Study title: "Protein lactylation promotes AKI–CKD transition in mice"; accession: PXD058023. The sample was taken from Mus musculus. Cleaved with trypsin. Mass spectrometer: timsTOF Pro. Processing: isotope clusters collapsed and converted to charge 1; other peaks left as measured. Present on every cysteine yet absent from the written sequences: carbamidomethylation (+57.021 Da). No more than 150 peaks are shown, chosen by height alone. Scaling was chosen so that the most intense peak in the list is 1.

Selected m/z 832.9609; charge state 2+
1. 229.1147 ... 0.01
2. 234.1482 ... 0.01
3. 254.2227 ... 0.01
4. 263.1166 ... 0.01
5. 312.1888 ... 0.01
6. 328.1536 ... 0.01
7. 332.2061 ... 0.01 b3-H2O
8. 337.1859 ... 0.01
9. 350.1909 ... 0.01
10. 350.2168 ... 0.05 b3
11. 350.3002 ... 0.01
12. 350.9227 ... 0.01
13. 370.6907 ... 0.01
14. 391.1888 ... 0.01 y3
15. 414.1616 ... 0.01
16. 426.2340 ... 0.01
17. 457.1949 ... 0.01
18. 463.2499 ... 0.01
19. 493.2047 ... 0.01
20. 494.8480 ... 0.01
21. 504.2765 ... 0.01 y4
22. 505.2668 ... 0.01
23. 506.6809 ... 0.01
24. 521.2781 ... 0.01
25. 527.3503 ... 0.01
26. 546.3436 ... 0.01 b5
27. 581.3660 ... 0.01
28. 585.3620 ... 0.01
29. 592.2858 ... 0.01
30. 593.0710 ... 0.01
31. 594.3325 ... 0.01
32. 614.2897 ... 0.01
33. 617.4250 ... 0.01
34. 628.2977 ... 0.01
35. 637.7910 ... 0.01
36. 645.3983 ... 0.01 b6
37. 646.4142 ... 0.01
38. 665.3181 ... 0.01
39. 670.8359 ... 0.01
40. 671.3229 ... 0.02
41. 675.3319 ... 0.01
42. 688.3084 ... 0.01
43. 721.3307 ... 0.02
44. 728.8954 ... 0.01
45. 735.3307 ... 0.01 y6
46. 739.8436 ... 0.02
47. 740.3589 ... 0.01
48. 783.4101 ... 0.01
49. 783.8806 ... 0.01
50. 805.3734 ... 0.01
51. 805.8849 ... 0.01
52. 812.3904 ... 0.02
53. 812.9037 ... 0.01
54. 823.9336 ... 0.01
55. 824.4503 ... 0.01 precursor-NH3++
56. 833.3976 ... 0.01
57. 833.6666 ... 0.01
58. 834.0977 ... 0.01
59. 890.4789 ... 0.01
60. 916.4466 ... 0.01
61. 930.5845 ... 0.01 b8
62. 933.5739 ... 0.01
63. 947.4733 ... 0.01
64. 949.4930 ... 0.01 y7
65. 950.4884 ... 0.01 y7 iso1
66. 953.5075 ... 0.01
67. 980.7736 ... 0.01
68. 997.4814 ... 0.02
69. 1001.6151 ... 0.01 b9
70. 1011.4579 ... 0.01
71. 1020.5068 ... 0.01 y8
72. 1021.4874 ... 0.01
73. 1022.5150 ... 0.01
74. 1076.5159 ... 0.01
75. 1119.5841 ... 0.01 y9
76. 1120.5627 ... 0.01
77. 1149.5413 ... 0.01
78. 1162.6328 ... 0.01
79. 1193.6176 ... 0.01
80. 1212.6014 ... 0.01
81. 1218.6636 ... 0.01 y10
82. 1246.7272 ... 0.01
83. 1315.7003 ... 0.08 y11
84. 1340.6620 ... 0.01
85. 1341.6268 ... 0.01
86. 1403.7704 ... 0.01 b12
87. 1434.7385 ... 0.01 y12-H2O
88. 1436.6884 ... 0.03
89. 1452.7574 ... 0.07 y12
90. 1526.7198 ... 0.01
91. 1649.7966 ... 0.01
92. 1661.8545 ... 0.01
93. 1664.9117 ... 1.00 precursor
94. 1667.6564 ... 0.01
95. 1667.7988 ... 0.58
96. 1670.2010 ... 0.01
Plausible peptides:
1. VLHPVVAK[hydroxyisobutyryl]ACIESR (0.40)
Measured neutral mass: 1663.907 Da